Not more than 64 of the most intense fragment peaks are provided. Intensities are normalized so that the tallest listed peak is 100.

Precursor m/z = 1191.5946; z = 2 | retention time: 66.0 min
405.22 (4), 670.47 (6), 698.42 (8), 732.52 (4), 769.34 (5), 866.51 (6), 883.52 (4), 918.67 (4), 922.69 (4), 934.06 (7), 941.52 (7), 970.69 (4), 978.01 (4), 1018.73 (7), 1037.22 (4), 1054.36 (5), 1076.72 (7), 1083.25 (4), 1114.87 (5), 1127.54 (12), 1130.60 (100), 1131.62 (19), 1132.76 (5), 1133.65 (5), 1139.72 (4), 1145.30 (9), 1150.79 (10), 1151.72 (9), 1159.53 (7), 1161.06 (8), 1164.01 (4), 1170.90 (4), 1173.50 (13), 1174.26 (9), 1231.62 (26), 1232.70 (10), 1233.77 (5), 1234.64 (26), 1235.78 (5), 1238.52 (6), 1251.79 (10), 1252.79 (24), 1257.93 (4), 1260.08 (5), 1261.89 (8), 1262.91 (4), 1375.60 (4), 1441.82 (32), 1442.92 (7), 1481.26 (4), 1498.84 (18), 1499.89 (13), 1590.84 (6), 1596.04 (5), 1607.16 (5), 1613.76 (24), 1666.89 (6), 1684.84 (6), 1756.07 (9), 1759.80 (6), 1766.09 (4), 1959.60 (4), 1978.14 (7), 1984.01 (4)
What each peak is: {"y3+": 405.22, "y6+": 732.52, "y8+": 918.67, "y10+": 1130.60, "y11+": 1231.62, "y13+": 1441.82, "y14+": 1498.84, "y15+": 1613.76, "y16+": 1684.84, "y17+": 1756.07, "y19+": 1984.01, "b7+": 698.42, "b8+": 769.34, "b10+": 941.52, "b12+": 1151.72, "b13+": 1252.79, "b20+": 1978.14, "y16-H2O+": 1666.89, "y18-H2O++": 934.06, "b9-H2O+": 866.51, "b12-H2O+": 1133.65, "b13-H2O+": 1234.64, "a7+": 670.47, "y10+ 13C": 1131.62, "y11+ 13C": 1232.70, "y13+ 13C": 1442.92, "y14+ 13C": 1499.89}
First choice: ADVIVEAAN[Deamidated]GPLTPDADDVLTER (0.90)
Molecular formula: C101H164N26O40
Monoisotopic mass: 2381.1598 Da
Mass error: +6.2 ppm
Matched intensity: 65%
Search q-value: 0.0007
Precursor neutral mass: 2381.175 Da
Order taken from the database: A1-I4, V5-E6, P11-L12, P14-D15, A16-D17, D18-L20, T21-R23

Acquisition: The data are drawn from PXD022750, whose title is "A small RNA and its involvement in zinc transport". Derived from Haloferax volcanii. The study characterises the small RNA s479 of the halophilic archaeon Haloferax volcanii by comparing a s479 deletion strain with the wild type. Triplicate cultures of each strain were split into cytosolic and membrane fractions, and each fraction was analysed by label-free GeLC-MS/MS to find proteins under s479 control. Experimental condition: strain: H66; genotype: wild type; material: cells; extract: cytosolic fraction; medium: Hv-Ca medium with uracil; time: exponential phase (OD650 0.6-0.74). Digestion protease: trypsin. The instrument in this experiment was LTQ Orbitrap Velos; ions were fragmented by CID. Fragment masses are of low resolution, good to about 0.5 m/z.